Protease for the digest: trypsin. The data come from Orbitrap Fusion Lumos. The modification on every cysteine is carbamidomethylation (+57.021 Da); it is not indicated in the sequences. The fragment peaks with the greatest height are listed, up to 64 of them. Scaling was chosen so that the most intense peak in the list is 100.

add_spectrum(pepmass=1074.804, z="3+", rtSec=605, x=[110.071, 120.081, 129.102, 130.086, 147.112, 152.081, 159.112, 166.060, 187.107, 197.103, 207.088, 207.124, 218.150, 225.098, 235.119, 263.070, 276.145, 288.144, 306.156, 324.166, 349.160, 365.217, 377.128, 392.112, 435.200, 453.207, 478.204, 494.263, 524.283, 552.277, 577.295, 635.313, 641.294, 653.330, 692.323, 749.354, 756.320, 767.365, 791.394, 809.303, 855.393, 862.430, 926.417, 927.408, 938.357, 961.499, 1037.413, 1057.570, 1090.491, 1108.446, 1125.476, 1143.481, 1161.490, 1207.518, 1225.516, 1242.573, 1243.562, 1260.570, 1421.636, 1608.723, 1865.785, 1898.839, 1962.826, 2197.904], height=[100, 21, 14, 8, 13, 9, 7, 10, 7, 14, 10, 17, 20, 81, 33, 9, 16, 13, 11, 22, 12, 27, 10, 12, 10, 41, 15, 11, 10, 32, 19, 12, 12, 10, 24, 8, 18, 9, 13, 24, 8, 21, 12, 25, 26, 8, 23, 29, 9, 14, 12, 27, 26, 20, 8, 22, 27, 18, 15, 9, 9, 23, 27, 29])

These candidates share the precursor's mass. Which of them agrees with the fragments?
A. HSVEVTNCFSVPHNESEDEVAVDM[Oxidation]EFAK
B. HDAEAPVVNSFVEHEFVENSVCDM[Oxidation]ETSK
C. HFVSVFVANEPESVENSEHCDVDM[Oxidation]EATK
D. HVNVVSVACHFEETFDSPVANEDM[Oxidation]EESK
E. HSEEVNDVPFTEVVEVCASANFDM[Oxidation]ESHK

Candidate A.

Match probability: 99%
Annotation:
147.112	y1+
218.150	y2+
365.217	y3+
494.263	y4+
641.294	y5+
756.320	y6+
855.393	y7+
926.417	y8+
1865.785	y16+
1962.826	y17+
225.098	b2+
324.166	b3+
453.207	b4+
552.277	b5+
653.330	b6+
767.365	b7+
927.408	b8+
1161.490	b10+
1260.570	b11+
1608.723	b14+
2197.904	b19+
129.102	y1-H2O+
130.086	y1-NH3+
577.295	y5-CH4SO+
692.323	y6-CH4SO+
791.394	y7-CH4SO+
862.430	y8-CH4SO+
961.499	y9-CH4SO+
1421.636	y13-CH4SO+
1898.839	y17-CH4SO+
207.088	b2-H2O+
306.156	b3-H2O+
435.200	b4-H2O+
635.313	b6-H2O+
749.354	b7-H2O+
1143.481	b10-H2O+
1225.516	b22-NH3++
197.103	a2+
524.283	a5+
159.112	int(SV-CO)
187.107	int(SV)
207.124	int(PH-CO)
235.119	int(PH)
263.070	int(DM[Oxidation])
349.160	int(PHN)
392.112	int(DM[Oxidation]E)
478.204	int(PHNE)
110.071	Imm-H
120.081	Imm-F